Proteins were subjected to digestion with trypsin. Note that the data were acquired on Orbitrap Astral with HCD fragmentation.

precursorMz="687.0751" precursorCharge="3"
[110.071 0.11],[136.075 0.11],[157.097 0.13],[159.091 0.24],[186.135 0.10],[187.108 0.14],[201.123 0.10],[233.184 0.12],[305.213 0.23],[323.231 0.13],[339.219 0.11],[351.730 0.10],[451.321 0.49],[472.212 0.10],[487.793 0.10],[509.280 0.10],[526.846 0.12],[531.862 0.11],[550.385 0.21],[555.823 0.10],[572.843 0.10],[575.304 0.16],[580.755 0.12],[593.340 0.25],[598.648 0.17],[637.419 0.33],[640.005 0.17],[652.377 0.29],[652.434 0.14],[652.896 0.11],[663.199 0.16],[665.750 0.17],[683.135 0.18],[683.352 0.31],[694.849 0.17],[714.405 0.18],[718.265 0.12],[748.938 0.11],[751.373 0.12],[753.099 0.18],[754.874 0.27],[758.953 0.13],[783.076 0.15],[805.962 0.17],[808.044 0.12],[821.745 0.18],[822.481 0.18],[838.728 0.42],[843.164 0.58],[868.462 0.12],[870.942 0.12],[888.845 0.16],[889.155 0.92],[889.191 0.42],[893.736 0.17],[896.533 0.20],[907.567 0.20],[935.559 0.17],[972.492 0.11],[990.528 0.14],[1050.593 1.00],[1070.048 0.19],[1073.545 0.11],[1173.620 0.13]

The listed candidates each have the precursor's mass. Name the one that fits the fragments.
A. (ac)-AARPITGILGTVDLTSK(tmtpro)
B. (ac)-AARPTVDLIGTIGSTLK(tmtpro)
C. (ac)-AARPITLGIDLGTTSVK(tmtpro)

C fits best. Matched b and y ion counts: 4 for A, 1 for B and 8 for C.

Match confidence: firm
Annotation:
* 157.097 = a2
* 305.213 = tag ion
* 451.321 = y1
* 550.385 = y2
* 637.419 = y3
* 652.377 = b6
* 822.481 = b8
* 896.533 = y6
* 907.567 = a9
* 935.559 = b9
* 1050.593 = b10